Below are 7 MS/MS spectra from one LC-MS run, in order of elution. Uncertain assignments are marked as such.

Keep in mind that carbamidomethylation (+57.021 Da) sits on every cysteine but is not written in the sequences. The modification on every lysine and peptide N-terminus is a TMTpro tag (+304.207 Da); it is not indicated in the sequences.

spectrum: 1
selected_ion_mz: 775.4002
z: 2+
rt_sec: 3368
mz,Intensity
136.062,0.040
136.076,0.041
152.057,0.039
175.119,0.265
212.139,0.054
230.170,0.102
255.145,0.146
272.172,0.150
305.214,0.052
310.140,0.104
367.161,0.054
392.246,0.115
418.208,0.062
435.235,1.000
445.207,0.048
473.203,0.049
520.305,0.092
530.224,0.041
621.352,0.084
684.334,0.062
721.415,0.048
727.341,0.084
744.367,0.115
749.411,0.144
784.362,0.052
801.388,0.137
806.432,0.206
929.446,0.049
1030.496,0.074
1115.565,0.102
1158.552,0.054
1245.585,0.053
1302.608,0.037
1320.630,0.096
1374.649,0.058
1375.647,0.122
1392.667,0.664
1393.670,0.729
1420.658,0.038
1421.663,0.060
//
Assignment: SQTQGPPDYPR (prob. 99%)
Cleavages seen: 8 of 10; Protein: Large ribosomal subunit protein mL49 (MRPL49, Q13405); Residues: 27-37; Taxon: Homo sapiens
Peak labels: Imm-Y = 136.08 | y1 = 175.12 | y2-NH3 = 255.15 | y2 = 272.17 | intact tag = 305.21 | int(PPD) = 310.14 | int(GPPD) = 367.16 | b1 = 392.25 | y3-NH3 = 418.21 | y3 = 435.24 | int(PPDY) = 473.20 | b2 = 520.31 | b3 = 621.35 | a4 = 721.42 | y6-NH3 = 727.34 | y6 = 744.37 | b4 = 749.41 | y7-NH3 = 784.36 | y7 = 801.39 | b5 = 806.43 | y8 = 929.45 | y9 = 1030.50 | b8 = 1115.57 | y10 = 1158.55

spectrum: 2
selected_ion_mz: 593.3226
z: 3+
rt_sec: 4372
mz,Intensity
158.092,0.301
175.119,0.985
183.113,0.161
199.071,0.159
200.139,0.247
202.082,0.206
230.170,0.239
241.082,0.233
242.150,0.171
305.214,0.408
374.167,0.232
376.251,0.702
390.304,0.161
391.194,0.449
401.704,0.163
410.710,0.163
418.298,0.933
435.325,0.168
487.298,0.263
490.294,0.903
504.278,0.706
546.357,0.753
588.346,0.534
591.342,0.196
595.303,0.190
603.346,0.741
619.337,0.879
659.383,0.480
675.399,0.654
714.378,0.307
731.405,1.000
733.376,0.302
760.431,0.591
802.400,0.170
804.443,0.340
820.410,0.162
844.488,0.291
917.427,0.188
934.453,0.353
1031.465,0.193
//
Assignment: ANENSNIQVLSER (prob. 90%)
Cleavages seen: 11 of 12; Protein: Pre-mRNA 3'-end-processing factor FIP1 (FIP1L1, Q6UN15); Residues: 332-344; Taxon: Homo sapiens
Peak labels: y1-NH3 = 158.09 | y1 = 175.12 | int(NS) = 202.08 | int(IQ) = 242.15 | intact tag = 305.21 | y3-NH3 = 374.17 | b1 = 376.25 | y3 = 391.19 | b2 = 490.29 | y4 = 504.28 | a3 = 591.34 | y5 = 603.35 | b3 = 619.34 | y6-NH3 = 714.38 | y6 = 731.41 | b4 = 733.38 | b5-H2O = 802.40 | b5 = 820.41 | y7 = 844.49 | b6-NH3 = 917.43 | b6 = 934.45

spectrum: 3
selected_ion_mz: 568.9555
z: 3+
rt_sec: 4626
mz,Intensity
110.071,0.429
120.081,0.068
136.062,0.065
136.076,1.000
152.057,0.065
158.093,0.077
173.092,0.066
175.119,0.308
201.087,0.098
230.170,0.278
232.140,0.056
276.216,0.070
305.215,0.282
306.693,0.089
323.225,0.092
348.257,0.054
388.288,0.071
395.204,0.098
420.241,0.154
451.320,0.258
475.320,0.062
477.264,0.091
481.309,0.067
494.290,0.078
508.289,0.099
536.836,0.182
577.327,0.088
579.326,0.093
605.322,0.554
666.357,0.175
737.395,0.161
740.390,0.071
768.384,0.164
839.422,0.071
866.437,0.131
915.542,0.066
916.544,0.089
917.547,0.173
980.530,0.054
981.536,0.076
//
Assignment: N(deam)GQYAEASALYGR (prob. 99%)
Cleavages seen: 12 of 12; Protein: Mitochondrial import receptor subunit TOM34 (TOMM34, Q15785); Residues: 22-34; Taxon: Homo sapiens
Peak labels: Imm-Y = 136.08 | y1-NH3 = 158.09 | int(AE-CO) = 173.09 | y1 = 175.12 | int(AE) = 201.09 | y2 = 232.14 | intact tag = 305.22 | y3 = 395.20 | b1 = 420.24 | b2 = 477.26 | y4 = 508.29 | a3 = 577.33 | y5 = 579.33 | b3 = 605.32 | y6 = 666.36 | y7 = 737.40 | a4 = 740.39 | b4 = 768.38 | b5 = 839.42 | y8 = 866.44

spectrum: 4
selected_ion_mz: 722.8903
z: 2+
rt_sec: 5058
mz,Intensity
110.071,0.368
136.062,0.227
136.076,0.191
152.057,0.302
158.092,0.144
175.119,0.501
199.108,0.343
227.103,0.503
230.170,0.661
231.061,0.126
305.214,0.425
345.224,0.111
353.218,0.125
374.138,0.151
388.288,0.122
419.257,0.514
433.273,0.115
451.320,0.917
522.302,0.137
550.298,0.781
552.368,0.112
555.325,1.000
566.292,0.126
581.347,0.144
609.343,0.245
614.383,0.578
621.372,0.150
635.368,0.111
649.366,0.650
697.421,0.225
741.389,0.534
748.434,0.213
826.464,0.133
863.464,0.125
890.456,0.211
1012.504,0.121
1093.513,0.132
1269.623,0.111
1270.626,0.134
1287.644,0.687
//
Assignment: QGVDADIN(-nh3)GLR (prob. 70%)
Peak labels: y1-NH3 = 158.09 | y1 = 175.12 | intact tag = 305.21 | y3 = 345.22 | b1 = 433.27 | y5 = 555.33 | y7 = 741.39 | b6 = 890.46 | y10 = 1012.50

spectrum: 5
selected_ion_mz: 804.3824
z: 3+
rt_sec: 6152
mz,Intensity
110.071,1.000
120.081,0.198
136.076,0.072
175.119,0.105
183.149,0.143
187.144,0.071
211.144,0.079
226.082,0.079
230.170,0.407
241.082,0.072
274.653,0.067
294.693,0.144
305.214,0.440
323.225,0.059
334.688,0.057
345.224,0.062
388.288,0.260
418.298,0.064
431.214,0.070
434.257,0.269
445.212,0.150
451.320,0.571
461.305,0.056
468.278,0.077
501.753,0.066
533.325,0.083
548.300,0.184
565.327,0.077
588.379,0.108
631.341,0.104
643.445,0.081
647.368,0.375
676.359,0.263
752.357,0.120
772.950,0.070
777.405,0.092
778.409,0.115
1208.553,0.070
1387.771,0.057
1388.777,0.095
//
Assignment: not identified

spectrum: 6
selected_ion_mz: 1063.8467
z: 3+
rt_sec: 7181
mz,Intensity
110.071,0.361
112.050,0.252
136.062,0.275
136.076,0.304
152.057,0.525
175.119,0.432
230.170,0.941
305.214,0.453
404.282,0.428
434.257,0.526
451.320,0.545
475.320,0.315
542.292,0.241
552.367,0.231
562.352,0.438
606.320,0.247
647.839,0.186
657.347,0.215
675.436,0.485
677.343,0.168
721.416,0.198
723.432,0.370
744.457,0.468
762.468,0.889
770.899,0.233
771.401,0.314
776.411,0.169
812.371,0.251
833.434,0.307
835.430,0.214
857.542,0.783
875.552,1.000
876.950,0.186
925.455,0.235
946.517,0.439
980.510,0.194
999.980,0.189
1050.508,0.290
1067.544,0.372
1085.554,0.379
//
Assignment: EVCEKFECSEEEVLSCLYNR via the M+1 peak (prob. 60%)
Peak labels: Imm-Y = 136.08 | y1 = 175.12 | intact tag = 305.21 | b1 = 434.26 | y6 = 812.37 | y7 = 925.46

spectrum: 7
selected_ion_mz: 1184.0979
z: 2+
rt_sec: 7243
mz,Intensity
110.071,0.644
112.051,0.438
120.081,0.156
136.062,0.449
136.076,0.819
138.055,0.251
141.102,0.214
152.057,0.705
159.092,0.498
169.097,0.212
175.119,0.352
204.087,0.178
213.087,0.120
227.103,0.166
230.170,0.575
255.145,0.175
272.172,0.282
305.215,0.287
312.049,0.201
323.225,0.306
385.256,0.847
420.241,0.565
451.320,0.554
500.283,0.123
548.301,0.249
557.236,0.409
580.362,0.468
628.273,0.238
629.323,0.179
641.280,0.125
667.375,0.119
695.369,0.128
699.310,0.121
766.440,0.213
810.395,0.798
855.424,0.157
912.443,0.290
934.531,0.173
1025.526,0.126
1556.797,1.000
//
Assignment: DQFDPASYIIGPEEDLPR via the M+1 peak (prob. 99%)
Cleavages seen: 12 of 17; Protein: GATA zinc finger domain-containing protein 1 (GATAD1, Q8WUU5); Residues: 197-214; Taxon: Homo sapiens
Peak labels: Imm-F = 120.08 | Imm-Y = 136.08 | int(PA-CO) = 141.10 | int(PA) = 169.10 | y1 = 175.12 | int(DP) = 213.09 | int(PE) = 227.10 | y2-NH3 = 255.15 | y2 = 272.17 | intact tag = 305.22 | y3 = 385.26 | b1 = 420.24 | y4 = 500.28 | b2 = 548.30 | y5 = 629.32 | a3 = 667.38 | b3 = 695.37 | b4 = 810.40 | y7 = 855.42 | y8 = 912.44 | y9 = 1025.53 | y14 = 1556.80

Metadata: The sample was obtained from Homo sapiens. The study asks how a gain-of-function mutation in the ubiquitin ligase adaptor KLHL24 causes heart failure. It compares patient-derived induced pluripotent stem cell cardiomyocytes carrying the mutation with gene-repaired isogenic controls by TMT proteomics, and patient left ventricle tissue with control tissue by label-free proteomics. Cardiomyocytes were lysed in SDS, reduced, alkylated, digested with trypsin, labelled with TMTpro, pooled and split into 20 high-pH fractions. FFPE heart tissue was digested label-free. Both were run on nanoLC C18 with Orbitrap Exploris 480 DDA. Cleavage enzyme: trypsin. Spectra from Orbitrap Exploris 480, fragmentation method HCD.